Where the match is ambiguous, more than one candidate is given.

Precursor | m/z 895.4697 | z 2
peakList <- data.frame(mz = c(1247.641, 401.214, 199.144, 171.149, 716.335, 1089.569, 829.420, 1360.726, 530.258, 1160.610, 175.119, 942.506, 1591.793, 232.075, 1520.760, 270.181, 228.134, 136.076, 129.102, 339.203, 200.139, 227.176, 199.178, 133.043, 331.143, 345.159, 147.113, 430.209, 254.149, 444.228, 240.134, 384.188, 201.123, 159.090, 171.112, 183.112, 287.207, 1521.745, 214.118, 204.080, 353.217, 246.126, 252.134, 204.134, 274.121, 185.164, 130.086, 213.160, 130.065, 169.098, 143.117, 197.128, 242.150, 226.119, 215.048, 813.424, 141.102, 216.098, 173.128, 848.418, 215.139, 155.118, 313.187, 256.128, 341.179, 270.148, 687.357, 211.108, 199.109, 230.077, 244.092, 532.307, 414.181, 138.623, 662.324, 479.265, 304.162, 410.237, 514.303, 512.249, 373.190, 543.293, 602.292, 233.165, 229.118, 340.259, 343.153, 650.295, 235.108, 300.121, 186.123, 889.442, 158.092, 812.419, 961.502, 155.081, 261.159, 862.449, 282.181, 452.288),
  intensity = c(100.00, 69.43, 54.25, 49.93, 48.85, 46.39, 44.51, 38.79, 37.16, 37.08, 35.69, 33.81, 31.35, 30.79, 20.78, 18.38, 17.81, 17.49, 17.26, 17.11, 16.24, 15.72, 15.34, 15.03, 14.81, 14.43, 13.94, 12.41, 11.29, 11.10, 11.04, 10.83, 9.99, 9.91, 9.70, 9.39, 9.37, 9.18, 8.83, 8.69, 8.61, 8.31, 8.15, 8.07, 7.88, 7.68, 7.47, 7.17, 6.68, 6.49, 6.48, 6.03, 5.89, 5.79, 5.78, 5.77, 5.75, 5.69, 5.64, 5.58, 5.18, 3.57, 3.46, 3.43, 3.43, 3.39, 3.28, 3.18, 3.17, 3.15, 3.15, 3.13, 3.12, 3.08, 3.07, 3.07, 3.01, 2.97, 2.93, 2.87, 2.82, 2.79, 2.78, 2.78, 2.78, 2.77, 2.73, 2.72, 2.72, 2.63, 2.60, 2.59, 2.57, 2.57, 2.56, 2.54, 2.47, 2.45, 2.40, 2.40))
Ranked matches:
1. VVAC[Carbamidomethyl]LSAFLLWEPER, probability 99%
PTMs: carbamidomethylation on C4
Mass error: +0.9 ppm
Intensity explained: 70%
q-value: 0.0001
Protein match: NAD(P)-binding domain-containing protein (A0A674H3V4)
Residues: 141-155
Species: Taeniopygia guttata
Measured neutral mass: 1788.925 Da
Order not shown by the fragments: none
Fragment assignments: 175.119 [y1]; 304.162 [y2]; 401.214 [y3]; 530.258 [y4]; 716.335 [y5]; 829.420 [y6]; 942.506 [y7]; 1089.569 [y8]; 1160.610 [y9]; 1247.641 [y10]; 1360.726 [y11]; 1520.760 [y12]; 1591.793 [y13]; 199.144 [b2]; 270.181 [b3]; 430.209 [b4]; 543.293 [b5]; 158.092 [y1-NH3]; 384.188 [y3-NH3]; 512.249 [y4-H2O]; 171.149 [a2]; 143.117 [VA-CO internal]; 171.112 [VA internal]; 173.128 [LS-CO internal]; 183.112 [LS-H2O internal]; 201.123 [LS internal]; 204.080 [AC[Carbamidomethyl]-CO internal]; 227.176 [LL internal]; 232.075 [AC[Carbamidomethyl] internal]; 233.165 [FL-CO internal]; 246.126 [C[Carbamidomethyl]L-CO internal]; 261.159 [FL internal]; 274.121 [C[Carbamidomethyl]L internal]; 331.143 [VAC[Carbamidomethyl] internal]; 345.159 [AC[Carbamidomethyl]L internal]; 444.228 [VAC[Carbamidomethyl]L internal]; 133.043 [immonium C(cam)]; 159.090 [immonium W]

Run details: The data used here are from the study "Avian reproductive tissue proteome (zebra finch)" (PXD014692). Sample source (organism): Taeniopygia guttata. The sample: run type: fraction series; extract: RIPA buffer protein extract, SDS-PAGE in-gel tryptic digest. Digestion of the proteins employed trypsin. These are HCD spectra acquired on Q Exactive.